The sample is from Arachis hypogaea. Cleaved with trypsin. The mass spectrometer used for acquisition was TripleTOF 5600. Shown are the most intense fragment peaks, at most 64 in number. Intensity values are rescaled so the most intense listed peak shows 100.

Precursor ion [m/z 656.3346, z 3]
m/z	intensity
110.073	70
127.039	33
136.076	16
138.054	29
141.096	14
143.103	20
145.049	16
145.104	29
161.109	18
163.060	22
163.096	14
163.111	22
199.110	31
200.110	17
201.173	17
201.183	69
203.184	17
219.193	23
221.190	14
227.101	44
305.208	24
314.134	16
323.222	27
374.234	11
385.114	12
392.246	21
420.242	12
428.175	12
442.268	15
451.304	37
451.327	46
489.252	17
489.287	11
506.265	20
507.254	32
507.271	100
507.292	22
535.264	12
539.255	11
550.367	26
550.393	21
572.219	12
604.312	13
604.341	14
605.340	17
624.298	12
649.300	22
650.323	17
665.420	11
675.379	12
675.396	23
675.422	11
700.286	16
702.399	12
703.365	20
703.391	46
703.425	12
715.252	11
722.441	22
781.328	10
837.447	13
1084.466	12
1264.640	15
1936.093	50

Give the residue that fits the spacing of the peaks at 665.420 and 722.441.
The spacing comes out at 57.021. That corresponds to glycine (G), residue mass 57.021.

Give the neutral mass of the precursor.
Neutral mass = 3 × (m/z − 1.00728) = 1965.982 Da.

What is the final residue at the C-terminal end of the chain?
Lysine, K.

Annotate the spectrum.
internal-PES	314.134
b1	392.246
y1	451.327
b2-H2O	489.252
b2	507.271
y2	550.393
y9-NH3++	624.298
y3	665.420
b4	703.391
y4	722.441
y5	837.447
y9	1264.640

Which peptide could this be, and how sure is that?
{"[+304.2054]-SDPVPESNDGDVK[+304.2054]": "99%"}

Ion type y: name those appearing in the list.
y1, y2, y3, y4, y5 and y9.